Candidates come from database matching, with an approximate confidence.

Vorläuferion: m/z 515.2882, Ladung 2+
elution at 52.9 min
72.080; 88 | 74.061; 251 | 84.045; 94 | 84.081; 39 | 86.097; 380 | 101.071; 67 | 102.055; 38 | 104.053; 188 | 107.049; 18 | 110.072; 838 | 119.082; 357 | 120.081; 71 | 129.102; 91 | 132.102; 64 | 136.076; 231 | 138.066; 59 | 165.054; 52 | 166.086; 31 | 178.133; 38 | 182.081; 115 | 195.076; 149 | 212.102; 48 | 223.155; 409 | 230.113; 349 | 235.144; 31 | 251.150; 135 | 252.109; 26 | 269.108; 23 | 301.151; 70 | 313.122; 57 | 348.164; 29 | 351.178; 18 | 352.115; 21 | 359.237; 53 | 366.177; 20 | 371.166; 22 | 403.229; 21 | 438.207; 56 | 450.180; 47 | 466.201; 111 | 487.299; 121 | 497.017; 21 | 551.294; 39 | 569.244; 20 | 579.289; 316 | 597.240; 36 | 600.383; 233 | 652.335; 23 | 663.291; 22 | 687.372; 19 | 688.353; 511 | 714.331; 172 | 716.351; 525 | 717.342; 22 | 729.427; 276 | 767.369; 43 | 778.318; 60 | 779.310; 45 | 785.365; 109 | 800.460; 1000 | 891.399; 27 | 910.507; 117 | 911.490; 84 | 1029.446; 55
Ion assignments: 132.102 -> y1 +L, 359.237 -> y3 +RA, 487.299 -> y4 +Q, 600.383 -> y5 +L, 729.427 -> y6 +E, 800.460 -> y7 +A, 230.113 -> b2 +TQ, 301.151 -> b3 +A, 910.507 -> y8-H2O, 911.490 -> y8-NH3, 212.102 -> b2-H2O, 74.061 -> a1, 84.045 -> imm. E-H2O, 86.097 -> imm. L/I, 101.071 -> imm. Q, 102.055 -> imm. E
Rank 1: TQAELQRAL [confident, 99%]
Precursor mass error: +0.4 ppm
Bond coverage: 6 of 8
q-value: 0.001
Protein: Laminin subunit beta-2 (LAMB2, P55268)
Species: Homo sapiens
Probably co-isolated: HIDVGGHMY, charge 2, m/z 514.74; its peaks: 182.081 -> y1, 251.150 -> b2, 313.122 -> y2, 366.177 -> b3, 450.180 -> y3, 579.289 -> b6, 663.291 -> y6, 716.351 -> b7, 778.318 -> y7, 891.399 -> y8

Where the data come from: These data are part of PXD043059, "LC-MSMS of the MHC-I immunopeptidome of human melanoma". The sample originates from Homo sapiens. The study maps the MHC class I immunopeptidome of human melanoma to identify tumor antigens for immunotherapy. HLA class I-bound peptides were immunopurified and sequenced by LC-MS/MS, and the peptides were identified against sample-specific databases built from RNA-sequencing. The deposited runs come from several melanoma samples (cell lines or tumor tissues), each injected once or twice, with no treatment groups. Recorded for this sample: extract: MHC class I immunoprecipitated peptides. Proteolytic digestion was not part of the sample preparation. Recorded on orbitrap.